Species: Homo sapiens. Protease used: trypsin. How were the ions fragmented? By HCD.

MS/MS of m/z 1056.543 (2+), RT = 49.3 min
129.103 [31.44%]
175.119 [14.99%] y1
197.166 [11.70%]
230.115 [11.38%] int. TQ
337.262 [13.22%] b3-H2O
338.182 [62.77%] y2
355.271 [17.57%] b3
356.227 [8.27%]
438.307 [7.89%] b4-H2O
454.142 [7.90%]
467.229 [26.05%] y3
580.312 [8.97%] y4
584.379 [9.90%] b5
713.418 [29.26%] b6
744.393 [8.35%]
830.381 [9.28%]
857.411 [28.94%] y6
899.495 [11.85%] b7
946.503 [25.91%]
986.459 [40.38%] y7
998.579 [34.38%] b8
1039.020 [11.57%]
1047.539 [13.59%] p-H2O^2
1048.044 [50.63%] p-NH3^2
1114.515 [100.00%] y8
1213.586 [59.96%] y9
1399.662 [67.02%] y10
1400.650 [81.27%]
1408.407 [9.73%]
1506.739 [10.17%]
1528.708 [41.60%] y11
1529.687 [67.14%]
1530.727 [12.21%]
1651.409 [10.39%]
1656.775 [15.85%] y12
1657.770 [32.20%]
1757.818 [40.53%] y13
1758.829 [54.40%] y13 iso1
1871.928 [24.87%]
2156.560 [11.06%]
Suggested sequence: KLLTQEWVQENYLEYR
Assignment confidence: high
Theoretical neutral mass: 2111.0688 Da
Intensity explained: 67%
Bonds covered: 12 of 15
Observed mass: 2111.071 Da